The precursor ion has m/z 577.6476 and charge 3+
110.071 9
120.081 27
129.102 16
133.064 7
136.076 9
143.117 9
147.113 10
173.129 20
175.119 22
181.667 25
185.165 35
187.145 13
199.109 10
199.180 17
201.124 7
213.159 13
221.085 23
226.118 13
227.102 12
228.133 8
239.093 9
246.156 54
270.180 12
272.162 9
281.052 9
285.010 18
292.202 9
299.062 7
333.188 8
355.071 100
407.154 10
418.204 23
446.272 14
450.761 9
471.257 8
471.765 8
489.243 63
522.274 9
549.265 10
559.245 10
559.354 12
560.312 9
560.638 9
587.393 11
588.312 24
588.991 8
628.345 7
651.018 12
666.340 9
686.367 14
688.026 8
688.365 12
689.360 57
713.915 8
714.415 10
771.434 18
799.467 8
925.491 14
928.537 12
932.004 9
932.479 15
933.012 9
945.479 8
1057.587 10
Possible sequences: {"LVGITSDIGSVTVAGDAR": 0.99}
Mods: none | Elemental formula: C73H127N21O27 | Monoisotopic mass: 1729.9210 Da | Precursor error: -0.0 ppm | Bonds covered: 10 of 17 | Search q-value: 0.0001 | Species: Mycobacterium tuberculosis | Measured neutral mass: 1729.921 Da | Residues whose order the peaks leave open: L1-V2, I4-D7, G9-V11, G15-D16
Ion assignments:
175.12 y1
185.17 a2
213.16 b2
228.13 int VAG
246.16 y2
270.18 b3
272.16 int GIT
418.20 y4
489.24 y5
588.31 y6
686.37 b7
689.36 y7
799.47 b8
925.49 b10-H2O
932.48 y10

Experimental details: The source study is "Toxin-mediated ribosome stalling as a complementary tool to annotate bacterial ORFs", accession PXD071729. The sample originates from Mycobacterium tuberculosis H37Rv. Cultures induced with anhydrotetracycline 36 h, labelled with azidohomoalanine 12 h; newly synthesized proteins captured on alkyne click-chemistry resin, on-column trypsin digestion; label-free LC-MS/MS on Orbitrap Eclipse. Protease used: trypsin. These spectra were measured on Orbitrap Eclipse.